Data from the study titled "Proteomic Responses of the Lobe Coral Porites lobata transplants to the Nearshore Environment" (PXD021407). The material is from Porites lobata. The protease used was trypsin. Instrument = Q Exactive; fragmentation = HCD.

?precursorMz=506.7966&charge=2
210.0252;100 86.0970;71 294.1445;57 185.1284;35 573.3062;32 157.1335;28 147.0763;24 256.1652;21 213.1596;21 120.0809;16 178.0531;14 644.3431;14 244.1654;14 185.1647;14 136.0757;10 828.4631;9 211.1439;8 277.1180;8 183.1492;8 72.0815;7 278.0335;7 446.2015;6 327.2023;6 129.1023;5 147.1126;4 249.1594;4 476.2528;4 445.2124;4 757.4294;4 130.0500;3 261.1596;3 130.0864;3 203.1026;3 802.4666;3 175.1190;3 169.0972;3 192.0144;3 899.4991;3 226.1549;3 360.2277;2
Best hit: IAALAPPTMK
Conf.: 99%
Formula: C46H81N11O12S
Calculated mass: 1011.5787 Da
Precursor error: -0.0 ppm
Matched intensity: 41%
Bonds covered: 7 of 9
Organism: Porites lobata
Precursor neutral mass: 1011.579 Da
Cleavage: one end was not made by the enzyme
Assignments: 86.0970 [immonium L/I] | 129.1023 [y1-H2O] | 130.0864 [y1-NH3] | 147.1126 [y1] | 157.1335 [a2] | 185.1284 [b2] | 256.1652 [b3] | 327.2023 [AALA internal] | 476.2528 [y4] | 573.3062 [y5] | 644.3431 [y6] | 757.4294 [y7] | 828.4631 [y8] | 899.4991 [y9]